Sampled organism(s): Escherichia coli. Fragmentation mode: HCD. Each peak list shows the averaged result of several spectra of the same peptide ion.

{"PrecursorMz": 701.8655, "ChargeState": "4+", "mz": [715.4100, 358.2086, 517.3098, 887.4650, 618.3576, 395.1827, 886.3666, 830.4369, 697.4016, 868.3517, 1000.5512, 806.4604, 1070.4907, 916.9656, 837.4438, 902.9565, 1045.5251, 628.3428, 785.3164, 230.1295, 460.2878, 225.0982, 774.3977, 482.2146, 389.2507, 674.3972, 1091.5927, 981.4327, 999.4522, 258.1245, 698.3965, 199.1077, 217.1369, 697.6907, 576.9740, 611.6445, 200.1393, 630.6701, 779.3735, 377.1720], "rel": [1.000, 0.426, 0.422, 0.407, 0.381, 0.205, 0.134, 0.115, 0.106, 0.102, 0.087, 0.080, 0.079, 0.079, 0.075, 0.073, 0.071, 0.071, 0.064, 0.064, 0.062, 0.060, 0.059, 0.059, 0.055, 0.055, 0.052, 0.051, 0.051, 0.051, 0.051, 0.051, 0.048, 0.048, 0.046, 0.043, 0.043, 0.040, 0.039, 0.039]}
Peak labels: int PT at 199.1077, int AK at 200.1393, int HS at 225.0982, a2 at 230.1295, b2 at 258.1245, y7++ at 358.2086, b3-H2O at 377.1720, y3 at 389.2507, b3 at 395.1827, y4 at 460.2878, b4 at 482.2146, y5 at 517.3098, y6 at 618.3576, y7-H2O at 697.4016, y7-H2O isotope at 698.3965, y7 at 715.4100, b7 at 785.3164, y8 at 830.4369, b15++ at 837.4438, b8-H2O at 868.3517, b8 at 886.3666, y9 at 887.4650, b16++ at 902.9565, b9 at 999.4522, y10 at 1000.5512, b19++ at 1045.5251, b10 at 1070.4907
Proposed sequence: AWHSSSETIAKIKYAMIGDPTGALTR
Certainty: almost certain
Runners-up: none close
Modified residues: none | Share of listed intensity explained: 86% | Bond coverage: 16 of 25 | Taxon: Escherichia coli | Stretches of unproven order: A1-W2, S5-E7, K11-A15, L24-R26